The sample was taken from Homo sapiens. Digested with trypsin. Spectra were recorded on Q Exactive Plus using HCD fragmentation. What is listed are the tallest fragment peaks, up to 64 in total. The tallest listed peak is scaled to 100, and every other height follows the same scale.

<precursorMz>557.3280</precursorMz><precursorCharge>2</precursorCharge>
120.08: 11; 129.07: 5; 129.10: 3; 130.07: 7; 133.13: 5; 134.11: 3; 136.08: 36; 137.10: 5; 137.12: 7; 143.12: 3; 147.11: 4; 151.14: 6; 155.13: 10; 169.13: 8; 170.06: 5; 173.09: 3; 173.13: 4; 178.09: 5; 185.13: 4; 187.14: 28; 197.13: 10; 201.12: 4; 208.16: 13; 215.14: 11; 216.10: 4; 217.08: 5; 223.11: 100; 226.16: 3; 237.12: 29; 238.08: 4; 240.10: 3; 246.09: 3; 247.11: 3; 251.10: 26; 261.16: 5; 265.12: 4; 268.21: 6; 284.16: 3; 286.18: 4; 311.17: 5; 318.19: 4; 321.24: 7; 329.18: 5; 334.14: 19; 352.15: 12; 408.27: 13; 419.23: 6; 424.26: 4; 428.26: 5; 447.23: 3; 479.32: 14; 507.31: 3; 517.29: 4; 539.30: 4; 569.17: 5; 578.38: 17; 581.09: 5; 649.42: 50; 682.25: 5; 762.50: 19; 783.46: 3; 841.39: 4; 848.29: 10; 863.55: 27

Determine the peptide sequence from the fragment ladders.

Converting the precursor at m/z 557.3280 (2+) to neutral mass gives 1112.641 Da.

Starting from water plus a proton (19.018), the y series reads from the C-terminus:
y1 151.14: +132.12 = K(+4.03)
y2 208.16: +57.02 = G
y3 321.24: +113.08 = L/I
y4 408.27: +87.03 = S
y5 479.32: +71.05 = A
y6 578.38: +99.06 = V
y7 649.42: +71.04 = A
y8 762.50: +113.08 = L/I
y9 863.55: +101.05 = T
Remainder from the last y ion to MH+: 250.10 = a mass that would fit S + Y

Series: b; read from: N-terminus; start: a proton (1.007):
b2 251.10: +250.09 = a mass that would fit C + F, or S + Y
b3 352.15: +101.05 = T

What the steps support is <250.09>TLAVASLGK(+4); they leave the rest open. Mass does not tell L from I, so L stands for either.

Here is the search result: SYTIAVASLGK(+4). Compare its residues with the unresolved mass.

250.09 = SY (calculated 250.095)
Whole peptide: calculated 1112.638 Da, measured 1112.641.

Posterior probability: 99%
Ion assignments:
y1 +K(+4) 151.14
y2 +G 208.16
y3 +L 321.24
y4 +S 408.27
y5 +A 479.32
y6 +V 578.38
y7 +A 649.42
y8 +I 762.50
y9 +T 863.55
b2 +SY 251.10
b3 +T 352.15
y1-H2O 133.13
y1-NH3 134.11
b3-H2O 334.14
b4-H2O 447.23
a2 223.11
int. SL-CO 173.13
int. IA 185.13
int. TI-CO 187.14
int. TI-H2O 197.13
int. SL 201.12
int. TI 215.14
int. YT-CO 237.12
int. YT-H2O 247.11
int. YT 265.12
int. TIA 286.18
int. AVAS 329.18
imm(Y) 136.08